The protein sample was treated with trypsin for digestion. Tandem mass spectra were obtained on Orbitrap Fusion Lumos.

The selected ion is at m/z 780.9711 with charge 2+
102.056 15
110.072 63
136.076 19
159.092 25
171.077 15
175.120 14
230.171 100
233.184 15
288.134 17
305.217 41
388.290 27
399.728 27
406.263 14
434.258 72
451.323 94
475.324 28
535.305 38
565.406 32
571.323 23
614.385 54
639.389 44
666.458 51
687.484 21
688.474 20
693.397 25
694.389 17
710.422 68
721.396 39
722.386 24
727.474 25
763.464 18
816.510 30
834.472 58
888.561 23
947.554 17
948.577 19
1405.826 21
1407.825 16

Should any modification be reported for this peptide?
Yes. Modification list: a TMTpro tag on the N-terminus and a TMTpro tag on K7.

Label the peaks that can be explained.
y1 +K[+304.2071] = 451.323 | y2 +Y = 614.385 | y3 +I = 727.474 | b1 +[+304.2071]-E = 434.258 | b2 +T = 535.305 | b3 +W = 721.396 | b4 +L = 834.472 | b5 +I = 947.554 | a1 = 406.263 | a3 = 693.397 | imm(E) = 102.056 | imm(Y) = 136.076 | imm(W) = 159.092 | whole tag = 305.217

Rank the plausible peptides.
- [+304.2071]-ETWLIYK[+304.2071], probability 0.99

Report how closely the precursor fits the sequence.
From the calculated m/z, 780.9677, an error of +4.3 ppm follows.

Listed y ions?
y1, y2 and y3.

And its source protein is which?
Small conductance calcium-activated potassium channel protein 1 (Kcnn1, Q9EQR3), residues 398 to 404; it is shared, with other genes numbering 2.

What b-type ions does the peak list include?
b1, b2, b3, b4 and b5.